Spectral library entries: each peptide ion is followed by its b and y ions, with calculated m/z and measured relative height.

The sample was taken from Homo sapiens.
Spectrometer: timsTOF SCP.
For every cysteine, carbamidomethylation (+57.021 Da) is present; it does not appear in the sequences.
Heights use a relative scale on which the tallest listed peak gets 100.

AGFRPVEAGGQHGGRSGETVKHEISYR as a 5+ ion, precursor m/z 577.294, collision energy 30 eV
  productMz = 216.621 | RelativeIntensity = 14 | ion = b4++
  productMz = 265.148 | RelativeIntensity = 67 | ion = b5++
  productMz = 379.203 | RelativeIntensity = 6 | ion = b7++
  productMz = 402.704 | RelativeIntensity = 100 | ion = y6++
  productMz = 425.214 | RelativeIntensity = 25 | ion = y3
  productMz = 432.235 | RelativeIntensity = 49 | ion = b4
  productMz = 443.233 | RelativeIntensity = 34 | ion = b9++
  productMz = 529.288 | RelativeIntensity = 17 | ion = b5
  productMz = 538.298 | RelativeIntensity = 52 | ion = y4
  productMz = 628.357 | RelativeIntensity = 30 | ion = b6
  productMz = 667.341 | RelativeIntensity = 48 | ion = y5
  productMz = 757.399 | RelativeIntensity = 12 | ion = b7
  productMz = 804.400 | RelativeIntensity = 39 | ion = y6
  productMz = 828.436 | RelativeIntensity = 18 | ion = b8
  productMz = 885.458 | RelativeIntensity = 17 | ion = b9
  productMz = 942.479 | RelativeIntensity = 7 | ion = b10

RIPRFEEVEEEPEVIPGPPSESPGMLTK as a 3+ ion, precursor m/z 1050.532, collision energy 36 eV
  productMz = 248.160 | RelativeIntensity = 29 | ion = y2
  productMz = 514.288 | RelativeIntensity = 51 | ion = b8++
  productMz = 643.330 | RelativeIntensity = 61 | ion = b10++
  productMz = 646.359 | RelativeIntensity = 42 | ion = y6
  productMz = 649.326 | RelativeIntensity = 30 | ion = y13++
  productMz = 707.852 | RelativeIntensity = 26 | ion = b11++
  productMz = 733.391 | RelativeIntensity = 100 | ion = y7
  productMz = 820.899 | RelativeIntensity = 56 | ion = b13++
  productMz = 1143.571 | RelativeIntensity = 55 | ion = y11

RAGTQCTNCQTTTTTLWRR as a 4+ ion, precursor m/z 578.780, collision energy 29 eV
  productMz = 228.146 | RelativeIntensity = 15 | ion = b2
  productMz = 285.167 | RelativeIntensity = 3 | ion = b3
  productMz = 331.220 | RelativeIntensity = 9 | ion = y2
  productMz = 366.219 | RelativeIntensity = 15 | ion = y5++
  productMz = 386.215 | RelativeIntensity = 40 | ion = b4
  productMz = 388.179 | RelativeIntensity = 24 | ion = b7++
  productMz = 416.743 | RelativeIntensity = 13 | ion = y6++
  productMz = 445.201 | RelativeIntensity = 27 | ion = b8++
  productMz = 467.267 | RelativeIntensity = 35 | ion = y7++
  productMz = 514.273 | RelativeIntensity = 100 | ion = b5
  productMz = 517.299 | RelativeIntensity = 18 | ion = y3
  productMz = 517.791 | RelativeIntensity = 52 | ion = y8++
  productMz = 525.216 | RelativeIntensity = 15 | ion = b9++
  productMz = 568.315 | RelativeIntensity = 53 | ion = y9++
  productMz = 630.383 | RelativeIntensity = 15 | ion = y4
  productMz = 632.344 | RelativeIntensity = 40 | ion = y10++
  productMz = 674.304 | RelativeIntensity = 22 | ion = b6
  productMz = 712.359 | RelativeIntensity = 44 | ion = y11++
  productMz = 731.431 | RelativeIntensity = 7 | ion = y5
  productMz = 769.381 | RelativeIntensity = 19 | ion = y12++
  productMz = 775.352 | RelativeIntensity = 32 | ion = b7
  productMz = 819.904 | RelativeIntensity = 14 | ion = y13++
  productMz = 889.394 | RelativeIntensity = 15 | ion = b8
  productMz = 899.920 | RelativeIntensity = 19 | ion = y14++
  productMz = 1049.425 | RelativeIntensity = 3 | ion = b9
  productMz = 1135.622 | RelativeIntensity = 7 | ion = y9

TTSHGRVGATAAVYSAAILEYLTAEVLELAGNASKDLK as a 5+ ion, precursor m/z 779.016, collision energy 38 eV
  productMz = 260.197 | RelativeIntensity = 45 | ion = y2
  productMz = 375.224 | RelativeIntensity = 26 | ion = y3
  productMz = 416.730 | RelativeIntensity = 57 | ion = y8++
  productMz = 427.194 | RelativeIntensity = 42 | ion = b4
  productMz = 434.225 | RelativeIntensity = 45 | ion = b9++
  productMz = 484.215 | RelativeIntensity = 18 | ion = b5
  productMz = 484.749 | RelativeIntensity = 31 | ion = b10++
  productMz = 503.319 | RelativeIntensity = 38 | ion = y4
  productMz = 520.268 | RelativeIntensity = 90 | ion = b11++
  productMz = 555.786 | RelativeIntensity = 95 | ion = b12++
  productMz = 590.351 | RelativeIntensity = 28 | ion = y5
  productMz = 605.320 | RelativeIntensity = 100 | ion = b13++
  productMz = 661.388 | RelativeIntensity = 48 | ion = y6
  productMz = 686.852 | RelativeIntensity = 54 | ion = b14++
  productMz = 730.368 | RelativeIntensity = 32 | ion = b15++
  productMz = 765.887 | RelativeIntensity = 39 | ion = b16++
  productMz = 775.431 | RelativeIntensity = 38 | ion = y7
  productMz = 801.405 | RelativeIntensity = 36 | ion = b17++
  productMz = 829.952 | RelativeIntensity = 41 | ion = y16++
  productMz = 832.452 | RelativeIntensity = 46 | ion = y8
  productMz = 857.947 | RelativeIntensity = 55 | ion = b18++
  productMz = 886.494 | RelativeIntensity = 40 | ion = y17++
  productMz = 903.489 | RelativeIntensity = 16 | ion = y9
  productMz = 968.025 | RelativeIntensity = 31 | ion = y18++
  productMz = 968.491 | RelativeIntensity = 24 | ion = b10
  productMz = 979.010 | RelativeIntensity = 35 | ion = b20++
  productMz = 1016.573 | RelativeIntensity = 18 | ion = y10
  productMz = 1032.547 | RelativeIntensity = 44 | ion = y19++
  productMz = 1110.565 | RelativeIntensity = 8 | ion = b12
  productMz = 1145.631 | RelativeIntensity = 38 | ion = y21++

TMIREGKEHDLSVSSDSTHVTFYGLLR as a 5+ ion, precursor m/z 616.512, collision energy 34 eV
  productMz = 233.095 | RelativeIntensity = 30 | ion = b2
  productMz = 288.203 | RelativeIntensity = 33 | ion = y2
  productMz = 346.180 | RelativeIntensity = 17 | ion = b3
  productMz = 401.287 | RelativeIntensity = 9 | ion = y3
  productMz = 458.309 | RelativeIntensity = 100 | ion = y4
  productMz = 473.245 | RelativeIntensity = 24 | ion = b8++
  productMz = 502.281 | RelativeIntensity = 28 | ion = b4
  productMz = 541.774 | RelativeIntensity = 47 | ion = b9++
  productMz = 553.311 | RelativeIntensity = 15 | ion = y9++
  productMz = 599.288 | RelativeIntensity = 11 | ion = b10++
  productMz = 603.835 | RelativeIntensity = 47 | ion = y10++
  productMz = 621.372 | RelativeIntensity = 23 | ion = y5
  productMz = 631.323 | RelativeIntensity = 11 | ion = b5
  productMz = 655.830 | RelativeIntensity = 14 | ion = b11++
  productMz = 688.345 | RelativeIntensity = 23 | ion = b6
  productMz = 699.346 | RelativeIntensity = 24 | ion = b12++
  productMz = 704.865 | RelativeIntensity = 29 | ion = y12++
  productMz = 748.381 | RelativeIntensity = 42 | ion = y13++
  productMz = 748.880 | RelativeIntensity = 32 | ion = b13++
  productMz = 768.440 | RelativeIntensity = 20 | ion = y6
  productMz = 791.897 | RelativeIntensity = 20 | ion = y14++
  productMz = 792.396 | RelativeIntensity = 39 | ion = b14++
  productMz = 816.440 | RelativeIntensity = 28 | ion = b7
  productMz = 841.431 | RelativeIntensity = 15 | ion = y15++
  productMz = 869.488 | RelativeIntensity = 23 | ion = y7
  productMz = 884.947 | RelativeIntensity = 31 | ion = y16++
  productMz = 893.425 | RelativeIntensity = 35 | ion = b16++
  productMz = 945.482 | RelativeIntensity = 20 | ion = b8
  productMz = 968.556 | RelativeIntensity = 17 | ion = y8
  productMz = 1105.615 | RelativeIntensity = 22 | ion = y9
  productMz = 1224.611 | RelativeIntensity = 17 | ion = y22++
  productMz = 1293.695 | RelativeIntensity = 10 | ion = y11

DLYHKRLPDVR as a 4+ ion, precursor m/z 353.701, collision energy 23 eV
  productMz = 229.118 | RelativeIntensity = 36 | ion = b2
  productMz = 274.187 | RelativeIntensity = 80 | ion = y2
  productMz = 378.230 | RelativeIntensity = 52 | ion = y6++
  productMz = 407.222 | RelativeIntensity = 25 | ion = b6++
  productMz = 442.277 | RelativeIntensity = 27 | ion = y7++
  productMz = 486.267 | RelativeIntensity = 15 | ion = y4
  productMz = 510.807 | RelativeIntensity = 100 | ion = y8++
  productMz = 512.290 | RelativeIntensity = 15 | ion = b8++
  productMz = 592.338 | RelativeIntensity = 35 | ion = y9++
  productMz = 599.351 | RelativeIntensity = 27 | ion = y5

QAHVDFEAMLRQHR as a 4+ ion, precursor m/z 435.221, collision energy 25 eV
  productMz = 312.178 | RelativeIntensity = 37 | ion = y2
  productMz = 337.162 | RelativeIntensity = 49 | ion = b3
  productMz = 355.214 | RelativeIntensity = 33 | ion = y5++
  productMz = 420.735 | RelativeIntensity = 9 | ion = y6++
  productMz = 436.230 | RelativeIntensity = 58 | ion = b4
  productMz = 440.236 | RelativeIntensity = 66 | ion = y3
  productMz = 456.253 | RelativeIntensity = 56 | ion = y7++
  productMz = 520.775 | RelativeIntensity = 100 | ion = y8++
  productMz = 551.257 | RelativeIntensity = 44 | ion = b5
  productMz = 594.309 | RelativeIntensity = 56 | ion = y9++
  productMz = 651.822 | RelativeIntensity = 39 | ion = y10++
  productMz = 701.356 | RelativeIntensity = 42 | ion = y11++
  productMz = 709.422 | RelativeIntensity = 59 | ion = y5

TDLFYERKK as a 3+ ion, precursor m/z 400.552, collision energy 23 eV
  productMz = 280.679 | RelativeIntensity = 91 | ion = y4++
  productMz = 431.309 | RelativeIntensity = 23 | ion = y3
  productMz = 435.745 | RelativeIntensity = 100 | ion = y6++
  productMz = 492.287 | RelativeIntensity = 88 | ion = y7++
  productMz = 549.801 | RelativeIntensity = 86 | ion = y8++
  productMz = 560.352 | RelativeIntensity = 32 | ion = y4
  productMz = 723.415 | RelativeIntensity = 47 | ion = y5
  productMz = 870.483 | RelativeIntensity = 38 | ion = y6

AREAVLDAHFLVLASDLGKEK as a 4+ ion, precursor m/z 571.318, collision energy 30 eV
  productMz = 276.155 | RelativeIntensity = 27 | ion = y2
  productMz = 357.188 | RelativeIntensity = 40 | ion = b3
  productMz = 388.711 | RelativeIntensity = 32 | ion = y7++
  productMz = 404.250 | RelativeIntensity = 34 | ion = y3
  productMz = 428.225 | RelativeIntensity = 10 | ion = b4
  productMz = 461.272 | RelativeIntensity = 46 | ion = y4
  productMz = 482.254 | RelativeIntensity = 58 | ion = b9++
  productMz = 527.294 | RelativeIntensity = 51 | ion = b5
  productMz = 530.306 | RelativeIntensity = 38 | ion = y10++
  productMz = 555.788 | RelativeIntensity = 55 | ion = b10++
  productMz = 574.356 | RelativeIntensity = 32 | ion = y5
  productMz = 612.330 | RelativeIntensity = 84 | ion = b11++
  productMz = 661.864 | RelativeIntensity = 100 | ion = b12++
  productMz = 689.383 | RelativeIntensity = 36 | ion = y6
  productMz = 718.406 | RelativeIntensity = 25 | ion = b13++
  productMz = 753.925 | RelativeIntensity = 25 | ion = b14++
  productMz = 755.405 | RelativeIntensity = 46 | ion = b7
  productMz = 776.415 | RelativeIntensity = 25 | ion = y7
  productMz = 826.442 | RelativeIntensity = 10 | ion = b8
  productMz = 847.452 | RelativeIntensity = 21 | ion = y8
  productMz = 878.486 | RelativeIntensity = 43 | ion = y16++
  productMz = 960.536 | RelativeIntensity = 27 | ion = y9
  productMz = 963.501 | RelativeIntensity = 14 | ion = b9

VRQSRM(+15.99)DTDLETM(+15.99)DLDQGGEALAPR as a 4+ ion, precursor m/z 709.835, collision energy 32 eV
  productMz = 272.172 | RelativeIntensity = 45 | ion = y2
  productMz = 314.188 | RelativeIntensity = 66 | ion = b5++
  productMz = 343.209 | RelativeIntensity = 80 | ion = y3
  productMz = 445.219 | RelativeIntensity = 54 | ion = b7++
  productMz = 449.741 | RelativeIntensity = 65 | ion = y9++
  productMz = 456.293 | RelativeIntensity = 41 | ion = y4
  productMz = 507.254 | RelativeIntensity = 100 | ion = y10++
  productMz = 527.330 | RelativeIntensity = 43 | ion = y5
  productMz = 553.256 | RelativeIntensity = 67 | ion = b9++
  productMz = 609.798 | RelativeIntensity = 75 | ion = b10++
  productMz = 656.373 | RelativeIntensity = 8 | ion = y6
  productMz = 674.320 | RelativeIntensity = 45 | ion = b11++
  productMz = 713.394 | RelativeIntensity = 52 | ion = y7
  productMz = 724.844 | RelativeIntensity = 70 | ion = b12++
  productMz = 745.351 | RelativeIntensity = 91 | ion = y14++
  productMz = 770.416 | RelativeIntensity = 70 | ion = y8
  productMz = 798.361 | RelativeIntensity = 37 | ion = b13++
  productMz = 855.875 | RelativeIntensity = 63 | ion = b14++
  productMz = 898.474 | RelativeIntensity = 36 | ion = y9
  productMz = 912.417 | RelativeIntensity = 55 | ion = b15++
  productMz = 969.930 | RelativeIntensity = 45 | ion = b16++
  productMz = 1013.501 | RelativeIntensity = 35 | ion = y10
  productMz = 1033.959 | RelativeIntensity = 85 | ion = b17++

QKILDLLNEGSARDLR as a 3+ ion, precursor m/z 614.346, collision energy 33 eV
  productMz = 257.161 | RelativeIntensity = 81 | ion = b2
  productMz = 280.169 | RelativeIntensity = 56 | ion = y4++
  productMz = 288.203 | RelativeIntensity = 63 | ion = y2
  productMz = 370.245 | RelativeIntensity = 78 | ion = b3
  productMz = 452.236 | RelativeIntensity = 80 | ion = y8++
  productMz = 509.257 | RelativeIntensity = 52 | ion = y9++
  productMz = 565.799 | RelativeIntensity = 86 | ion = y10++
  productMz = 622.341 | RelativeIntensity = 100 | ion = y11++
  productMz = 679.855 | RelativeIntensity = 82 | ion = y12++
  productMz = 736.397 | RelativeIntensity = 74 | ion = y13++
  productMz = 774.422 | RelativeIntensity = 36 | ion = y7
  productMz = 792.939 | RelativeIntensity = 59 | ion = y14++
  productMz = 856.986 | RelativeIntensity = 60 | ion = y15++
  productMz = 1067.609 | RelativeIntensity = 41 | ion = b9